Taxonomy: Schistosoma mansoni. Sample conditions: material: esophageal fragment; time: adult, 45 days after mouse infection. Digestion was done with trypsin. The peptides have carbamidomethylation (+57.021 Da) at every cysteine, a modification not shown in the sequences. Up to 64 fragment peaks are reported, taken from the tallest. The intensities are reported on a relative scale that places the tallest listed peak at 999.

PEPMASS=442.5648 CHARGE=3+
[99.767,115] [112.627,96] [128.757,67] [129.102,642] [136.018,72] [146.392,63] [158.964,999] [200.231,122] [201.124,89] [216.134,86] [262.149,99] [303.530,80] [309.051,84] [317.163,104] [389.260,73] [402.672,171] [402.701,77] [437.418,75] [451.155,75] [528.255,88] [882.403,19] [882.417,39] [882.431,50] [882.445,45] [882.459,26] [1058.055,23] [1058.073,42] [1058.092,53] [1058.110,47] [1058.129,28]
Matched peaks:
y2 +SR: 262.149
y4 +HE: 528.255
y7 +PEK: 882.445
b2 +SK: 216.134
Suggested sequence: SKEVPEKHESR
Match probability: 90%
PTMs: none; Chemical formula: C55H92N18O20; Calculated monoisotopic mass: 1324.6735 Da; Precursor error: -0.7 ppm; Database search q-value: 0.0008; Source protein: Large ribosomal subunit protein eL6 (G4VTG3); Residues: 48-58; Order not fixed by the main ion series: S1-K2, E3-V4, P5-K7, H8-E9, S10-R11